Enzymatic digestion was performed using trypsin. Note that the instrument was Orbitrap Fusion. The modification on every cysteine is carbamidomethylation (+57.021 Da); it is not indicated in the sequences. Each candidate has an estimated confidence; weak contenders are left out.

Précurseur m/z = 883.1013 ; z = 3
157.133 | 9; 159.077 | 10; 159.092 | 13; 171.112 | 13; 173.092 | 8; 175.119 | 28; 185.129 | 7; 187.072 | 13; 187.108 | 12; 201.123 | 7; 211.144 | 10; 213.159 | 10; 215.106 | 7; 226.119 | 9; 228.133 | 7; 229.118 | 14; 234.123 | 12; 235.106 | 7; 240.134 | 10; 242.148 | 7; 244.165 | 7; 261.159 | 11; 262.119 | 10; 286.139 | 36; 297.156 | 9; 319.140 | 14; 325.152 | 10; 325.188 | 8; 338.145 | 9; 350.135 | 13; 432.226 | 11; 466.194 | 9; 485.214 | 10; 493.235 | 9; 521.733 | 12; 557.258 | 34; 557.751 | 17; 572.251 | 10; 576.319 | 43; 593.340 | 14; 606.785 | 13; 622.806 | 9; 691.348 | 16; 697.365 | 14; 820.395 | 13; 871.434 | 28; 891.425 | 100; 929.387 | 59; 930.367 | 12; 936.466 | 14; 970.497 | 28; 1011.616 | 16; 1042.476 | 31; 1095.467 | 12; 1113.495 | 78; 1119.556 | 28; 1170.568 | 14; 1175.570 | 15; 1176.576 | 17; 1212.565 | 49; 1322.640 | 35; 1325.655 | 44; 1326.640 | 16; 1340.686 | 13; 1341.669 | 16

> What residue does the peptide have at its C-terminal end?
Lysine (K)

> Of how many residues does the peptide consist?
25 amino acid residues.

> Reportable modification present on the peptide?
No reportable modification.

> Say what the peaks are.
576.319: y5 | 691.348: y6 +D | 820.395: y7 +E | 891.425: y8 +A | 1175.570: y11 +GNI | 1322.640: y12 +F | 338.145: b3 +EHA | 485.214: b4 +F | 572.251: b5 +S | 929.387: b9 | 1042.476: b10 +L | 521.733: b10^2 | 1113.495: b11 +A | 557.258: b11^2 | 1212.565: b12 +V | 606.785: b12^2 | 1325.655: b13 +L | 1095.467: b11-H2O | 157.133: internal LA-CO | 171.112: internal GL | 185.129: internal LA | 213.159: internal VL | 228.133: internal NI | 235.106: internal FS | 242.148: internal GLA | 261.159: internal LF | 319.140: internal FGN | 432.226: internal LFGN | 1176.576: y11 13C

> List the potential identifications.
EHAFSQDGGLAVLFGNIAEDGCIVK (0.98)

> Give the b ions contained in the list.
b3, b4, b5, b9, b10, b11, b12 and b13.

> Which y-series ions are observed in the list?
y5, y6, y7, y8, y11 and y12.

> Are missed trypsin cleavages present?
No.